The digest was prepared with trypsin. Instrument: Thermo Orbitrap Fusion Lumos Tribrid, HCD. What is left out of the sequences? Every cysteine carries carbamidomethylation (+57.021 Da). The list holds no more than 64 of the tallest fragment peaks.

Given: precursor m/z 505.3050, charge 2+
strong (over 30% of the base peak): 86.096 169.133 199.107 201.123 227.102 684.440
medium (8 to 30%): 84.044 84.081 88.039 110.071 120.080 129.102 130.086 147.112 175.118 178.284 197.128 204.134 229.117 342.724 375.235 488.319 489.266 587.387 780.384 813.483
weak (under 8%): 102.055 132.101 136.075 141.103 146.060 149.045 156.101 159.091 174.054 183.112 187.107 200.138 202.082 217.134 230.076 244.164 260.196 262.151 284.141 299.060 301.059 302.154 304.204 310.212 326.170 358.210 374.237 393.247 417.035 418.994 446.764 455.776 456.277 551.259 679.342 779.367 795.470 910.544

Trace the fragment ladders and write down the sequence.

With m/z 505.3050 and charge 2+, the precursor has a neutral mass of 1008.595 Da.

The y series is read from the C-terminus and starts from water plus a proton (19.018):
y1 175.118: +156.100 = R
y2 262.151: +87.033 = S
y3 375.235: +113.084 = L/I
y4 488.319: +113.084 = L/I
y5 587.387: +99.068 = V
y6 684.440: +97.053 = P
y7 813.483: +129.043 = E
The gap from the last y ion to the whole peptide (MH+) is 196.12, which corresponds to a gap that could be P + V

b series, read from the N-terminus, beginning at a proton (1.007):
b2 197.128: +196.121 = a gap that could be P + V
b3 326.170: +129.042 = E

That gives [gap 196.121]EPVLLSR; these steps do not settle the rest. Each L may be isoleucine.

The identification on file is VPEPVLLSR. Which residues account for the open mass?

The gap of 196.121 is VP, calculated 196.121.
Peptide mass: 1008.597 Da (calculated).

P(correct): 99%
Labelled peaks:
  84.044 imm. E-H2O
  86.096 imm. L/I
  102.055 imm. E
  169.133 a2
  175.118 y1
  183.112 int(LS-H2O)
  197.128 b2
  199.107 int(PE-CO)
  201.123 int(LS)
  227.102 int(PE)
  262.151 y2
  310.212 int(PVL)
  326.170 b3
  342.724 y6 2+
  358.210 y3-NH3
  375.235 y3
  446.764 y8-H2O 2+
  455.776 y8 2+
  488.319 y4
  587.387 y5
  684.440 y6
  795.470 y7-H2O
  813.483 y7